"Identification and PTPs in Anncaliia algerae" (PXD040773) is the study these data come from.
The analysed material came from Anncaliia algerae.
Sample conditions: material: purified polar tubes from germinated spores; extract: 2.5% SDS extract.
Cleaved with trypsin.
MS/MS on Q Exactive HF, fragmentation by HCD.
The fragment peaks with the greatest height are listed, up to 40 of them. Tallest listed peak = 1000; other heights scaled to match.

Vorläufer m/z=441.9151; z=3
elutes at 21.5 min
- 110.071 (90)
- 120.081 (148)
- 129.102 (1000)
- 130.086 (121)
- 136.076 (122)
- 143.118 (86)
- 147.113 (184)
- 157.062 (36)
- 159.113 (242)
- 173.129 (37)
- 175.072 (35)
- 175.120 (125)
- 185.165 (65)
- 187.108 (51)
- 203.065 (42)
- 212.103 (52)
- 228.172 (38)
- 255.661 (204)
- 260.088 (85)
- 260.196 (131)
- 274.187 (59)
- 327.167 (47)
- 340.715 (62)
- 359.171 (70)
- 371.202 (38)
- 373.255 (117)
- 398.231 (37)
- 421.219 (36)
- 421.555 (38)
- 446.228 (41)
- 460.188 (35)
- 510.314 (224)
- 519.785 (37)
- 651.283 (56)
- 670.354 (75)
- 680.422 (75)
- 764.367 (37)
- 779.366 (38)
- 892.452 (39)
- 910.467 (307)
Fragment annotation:
147.11  y1 +K
260.20  y2 +L
910.47  y7
519.79  y8²⁺ +K
187.11  b2 +VS
129.10  y1-H2O
130.09  y1-NH3
892.45  y7-H2O
159.11  a2
359.17  internal-PNF
120.08  Imm-F
136.08  Imm-Y
Candidate sequences: {"VSVKPNFYELK": "confident"}
Chemical formula: C63H98N14O17
Explained intensity: 56%
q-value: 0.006
Protein match: Probable isoleucine--tRNA ligase, cytoplasmic (H312_02339, A0A059EZS8)
Position in protein: 839-849
Protein's organism: Anncaliia algerae
Neutral mass: 1322.723 Da
Residues the ladder does not order: V1-S2, P5-E9